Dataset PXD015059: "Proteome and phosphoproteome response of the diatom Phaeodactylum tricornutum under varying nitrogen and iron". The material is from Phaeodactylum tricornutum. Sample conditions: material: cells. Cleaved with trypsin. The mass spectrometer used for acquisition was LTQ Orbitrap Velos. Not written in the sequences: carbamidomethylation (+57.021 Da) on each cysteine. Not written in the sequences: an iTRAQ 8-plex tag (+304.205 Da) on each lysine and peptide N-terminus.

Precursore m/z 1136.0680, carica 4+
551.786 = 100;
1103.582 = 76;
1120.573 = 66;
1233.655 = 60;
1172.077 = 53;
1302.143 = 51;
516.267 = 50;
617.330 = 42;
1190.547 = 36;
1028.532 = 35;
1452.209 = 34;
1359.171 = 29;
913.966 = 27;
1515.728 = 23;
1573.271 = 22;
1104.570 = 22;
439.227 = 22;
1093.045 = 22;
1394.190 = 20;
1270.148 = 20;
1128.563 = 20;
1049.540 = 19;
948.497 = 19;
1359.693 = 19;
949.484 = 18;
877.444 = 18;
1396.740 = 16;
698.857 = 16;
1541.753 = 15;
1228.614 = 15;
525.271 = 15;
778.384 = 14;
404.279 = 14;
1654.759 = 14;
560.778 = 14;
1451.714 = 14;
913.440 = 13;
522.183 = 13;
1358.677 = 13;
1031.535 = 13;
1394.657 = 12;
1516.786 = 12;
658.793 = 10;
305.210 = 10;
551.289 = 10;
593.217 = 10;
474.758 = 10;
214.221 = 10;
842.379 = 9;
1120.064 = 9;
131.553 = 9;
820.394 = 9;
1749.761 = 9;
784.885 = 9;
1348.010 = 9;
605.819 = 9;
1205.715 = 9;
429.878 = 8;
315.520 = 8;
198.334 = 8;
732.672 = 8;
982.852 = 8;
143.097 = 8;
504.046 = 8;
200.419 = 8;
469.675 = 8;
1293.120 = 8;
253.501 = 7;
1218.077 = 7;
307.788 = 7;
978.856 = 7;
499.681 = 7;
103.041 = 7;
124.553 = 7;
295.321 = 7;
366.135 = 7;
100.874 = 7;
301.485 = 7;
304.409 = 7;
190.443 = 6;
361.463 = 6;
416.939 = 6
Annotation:
| m/z | ion |
|---|---|
| 1190.547 | y10 |
| 913.966 | y13^2+ |
| 949.484 | y14^2+ |
| 1028.532 | y16^2+ |
| 1093.045 | y17^2+ |
| 1128.563 | y18^2+ |
| 1172.077 | y19^2+ |
| 1228.614 | y20^2+ |
| 1302.143 | y21^2+ |
| 1358.677 | y22^2+ |
| 1394.190 | y23^2+ |
| 1451.714 | y24^2+ |
| 1515.728 | y26^2+ |
| 1573.271 | y27^2+ |
| 1654.759 | y28^2+ |
| 778.384 | b5 |
| 877.444 | b6 |
| 948.497 | b7 |
| 1049.540 | b8 |
| 1120.573 | b9 |
| 1233.655 | b10 |
| 1396.740 | b11 |
| 1120.064 | y18-NH3^2+ |
| 1293.120 | y21-H2O^2+ |
| 1031.535 | b8-H2O |
| 305.210 | tag ion |
| 1359.171 | y22^2+ 13C |
| 1452.209 | y24^2+ 13C |
Best hit: AEASDVATAIYDGADAIM(+15.99)LSAESAAGKFPEESVAM(+15.99)QQR (0.99)
PTMs: oxidation on M18 and oxidation on M35
Elemental formula: C179[13C]14H310N50[15N]2O69S2
Monoisotopic mass: 4540.2199 Da
Error: +5.1 ppm
Matched intensity: 47%
Bonds covered: 20 of 37
Precursor neutral mass: 4540.243 Da
Residues whose order the peaks leave open: A1-D5, G13-A14, S23-A24, G26-F28, P29-R38